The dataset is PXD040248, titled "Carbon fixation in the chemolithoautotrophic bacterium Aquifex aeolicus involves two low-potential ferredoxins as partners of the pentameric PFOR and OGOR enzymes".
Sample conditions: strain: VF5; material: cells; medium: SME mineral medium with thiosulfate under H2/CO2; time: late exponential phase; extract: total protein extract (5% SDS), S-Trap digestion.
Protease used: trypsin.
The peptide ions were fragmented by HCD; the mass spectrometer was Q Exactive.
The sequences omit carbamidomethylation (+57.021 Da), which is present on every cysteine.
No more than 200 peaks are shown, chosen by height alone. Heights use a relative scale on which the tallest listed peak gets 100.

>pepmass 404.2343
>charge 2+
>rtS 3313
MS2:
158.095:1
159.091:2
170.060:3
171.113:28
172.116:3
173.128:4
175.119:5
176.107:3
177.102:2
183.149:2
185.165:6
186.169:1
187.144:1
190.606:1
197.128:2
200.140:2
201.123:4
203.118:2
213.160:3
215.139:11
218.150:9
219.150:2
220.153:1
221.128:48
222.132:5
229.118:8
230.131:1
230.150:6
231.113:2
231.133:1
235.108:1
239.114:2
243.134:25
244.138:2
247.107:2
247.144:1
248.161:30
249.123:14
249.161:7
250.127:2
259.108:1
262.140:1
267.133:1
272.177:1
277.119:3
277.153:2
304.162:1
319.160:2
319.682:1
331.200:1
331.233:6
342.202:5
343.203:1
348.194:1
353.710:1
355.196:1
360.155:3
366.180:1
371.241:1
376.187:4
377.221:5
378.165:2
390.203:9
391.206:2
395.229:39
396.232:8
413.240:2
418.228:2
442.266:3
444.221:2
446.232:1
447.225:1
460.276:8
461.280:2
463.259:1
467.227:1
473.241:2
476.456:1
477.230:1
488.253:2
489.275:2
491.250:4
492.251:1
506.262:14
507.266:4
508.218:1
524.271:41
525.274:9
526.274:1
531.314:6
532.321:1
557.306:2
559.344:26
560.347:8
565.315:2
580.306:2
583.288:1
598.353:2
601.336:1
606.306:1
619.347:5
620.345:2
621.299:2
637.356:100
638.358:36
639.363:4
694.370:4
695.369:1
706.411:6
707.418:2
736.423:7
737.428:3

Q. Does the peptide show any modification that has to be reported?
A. Modifications to report: none.

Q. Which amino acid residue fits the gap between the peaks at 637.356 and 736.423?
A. The gap equals 99.067 and corresponds to valine (V), which has a residue mass of 99.068.

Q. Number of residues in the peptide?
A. A total of 7 residues.

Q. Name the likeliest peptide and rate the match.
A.
#1 AVIEFTK (confident, 99%)

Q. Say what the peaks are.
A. 171.113 (b2), 172.116 (b2 13C), 185.165 (VI-CO internal), 186.169 (VI-CO internal 13C), 213.160 (VI internal), 215.139 (IE-CO internal), 230.150 (y2-H2O), 243.134 (IE internal), 244.138 (IE internal 13C), 248.161 (y2), 259.108 (EF-H2O internal), 277.119 (EF internal), 342.202 (VIE internal), 343.203 (VIE internal 13C), 360.155 (EFT-H2O internal), 377.221 (y3-H2O), 378.165 (EFT internal), 390.203 (IEF internal), 391.206 (IEF internal 13C), 395.229 (y3), 396.232 (y3 13C), 413.240 (b4), 491.250 (IEFT internal), 492.251 (IEFT internal 13C), 506.262 (y4-H2O), 507.266 (y4-H2O 13C), 524.271 (y4), 525.274 (y4 13C), 526.274 (y4 13C2), 619.347 (y5-H2O), 620.345 (y5-H2O 13C), 637.356 (y5), 638.358 (y5 13C), 639.363 (y5 13C2), 736.423 (y6), 737.428 (y6 13C)
Another precursor seems to contribute: TFVEIAK, 2+, precursor 404.23. Ions: 218.150 (y2), 249.123 (b2), 331.233 (y3), 348.194 (b3), 460.276 (y4), 559.344 (y5), 706.411 (y6)